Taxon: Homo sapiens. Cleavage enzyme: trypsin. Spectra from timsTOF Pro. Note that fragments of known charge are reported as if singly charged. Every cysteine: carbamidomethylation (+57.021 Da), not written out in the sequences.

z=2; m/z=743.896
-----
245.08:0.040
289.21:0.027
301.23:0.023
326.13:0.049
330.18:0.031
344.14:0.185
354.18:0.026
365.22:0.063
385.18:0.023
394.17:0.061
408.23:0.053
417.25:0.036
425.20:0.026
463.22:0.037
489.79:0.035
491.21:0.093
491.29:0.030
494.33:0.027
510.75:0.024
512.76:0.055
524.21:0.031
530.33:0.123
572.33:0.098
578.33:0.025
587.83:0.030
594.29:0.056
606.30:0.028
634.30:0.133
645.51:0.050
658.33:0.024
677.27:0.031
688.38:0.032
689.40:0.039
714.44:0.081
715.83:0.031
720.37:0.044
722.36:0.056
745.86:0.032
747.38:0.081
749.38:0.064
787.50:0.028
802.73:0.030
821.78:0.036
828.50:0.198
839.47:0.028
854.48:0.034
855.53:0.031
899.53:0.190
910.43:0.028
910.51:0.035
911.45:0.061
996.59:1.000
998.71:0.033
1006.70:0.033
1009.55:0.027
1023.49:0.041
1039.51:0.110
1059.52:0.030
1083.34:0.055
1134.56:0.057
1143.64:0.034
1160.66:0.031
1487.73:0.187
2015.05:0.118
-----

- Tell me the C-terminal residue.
  That is arginine (R).

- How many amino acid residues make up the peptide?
  13 residues in total.

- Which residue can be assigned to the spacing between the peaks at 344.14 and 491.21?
  The interval measures 147.07 and matches phenylalanine (F), residue mass 147.07.

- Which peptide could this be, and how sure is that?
  EDVFPANALLEIR (secure)

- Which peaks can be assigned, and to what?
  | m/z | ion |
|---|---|
| 245.08 | b2+ |
| 326.13 | b3-H2O+ |
| 344.14 | b3+ |
| 354.18 | int(PANA) |
| 417.25 | y3+ |
| 463.22 | a4+ |
| 489.79 | y9-H2O++ |
| 491.21 | b4+ |
| 530.33 | y4+ |
| 572.33 | y10++ |
| 714.44 | y6+ |
| 828.50 | y7+ |
| 899.53 | y8+ |
| 996.59 | y9+ |
| 1143.64 | y10+ |

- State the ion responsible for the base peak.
  Ion y9+ is the peak at m/z 996.59: the last 9 residues (PANALLEIR), charge 1+.

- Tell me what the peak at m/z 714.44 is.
  Peak at m/z 714.44, assigned y6+: the last 6 residues (ALLEIR), charge 1+.